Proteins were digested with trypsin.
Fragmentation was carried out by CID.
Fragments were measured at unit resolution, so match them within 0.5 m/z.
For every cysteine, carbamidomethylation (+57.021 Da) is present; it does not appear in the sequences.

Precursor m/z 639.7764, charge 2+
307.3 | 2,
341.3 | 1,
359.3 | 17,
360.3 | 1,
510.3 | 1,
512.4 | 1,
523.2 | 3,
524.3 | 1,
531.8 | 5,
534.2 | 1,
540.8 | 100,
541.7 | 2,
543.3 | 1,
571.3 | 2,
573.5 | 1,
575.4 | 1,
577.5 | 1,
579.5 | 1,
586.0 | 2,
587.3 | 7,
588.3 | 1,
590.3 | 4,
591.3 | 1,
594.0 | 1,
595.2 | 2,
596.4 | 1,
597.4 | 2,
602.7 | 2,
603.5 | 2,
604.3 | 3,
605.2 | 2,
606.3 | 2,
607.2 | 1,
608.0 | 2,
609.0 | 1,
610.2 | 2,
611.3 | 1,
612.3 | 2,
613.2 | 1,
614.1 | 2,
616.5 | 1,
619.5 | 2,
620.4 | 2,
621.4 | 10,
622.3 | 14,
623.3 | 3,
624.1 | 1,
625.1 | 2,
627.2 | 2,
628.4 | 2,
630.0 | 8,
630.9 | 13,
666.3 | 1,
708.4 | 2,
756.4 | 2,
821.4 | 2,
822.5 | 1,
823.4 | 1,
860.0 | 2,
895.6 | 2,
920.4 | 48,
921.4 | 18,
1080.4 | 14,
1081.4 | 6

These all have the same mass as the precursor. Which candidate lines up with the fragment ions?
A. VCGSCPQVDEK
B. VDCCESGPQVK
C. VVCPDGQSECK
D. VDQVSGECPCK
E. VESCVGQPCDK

Choice C, VVCPDGQSECK.

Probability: 99%
Peak assignments: y(9)++ = 540.8, y(8) = 920.4, y(8) iso1 = 921.4, b(3) = 359.3, y(9) = 1080.4, precursor-H2O++ = 630.9, y(9) iso1 = 1081.4, y(9)-H2O++ = 531.8, y(10)++ = 590.3, y(4) = 523.2, y(6) = 708.4, b(7) = 756.4, y(4) iso1 = 524.3, b(3) iso1 = 360.3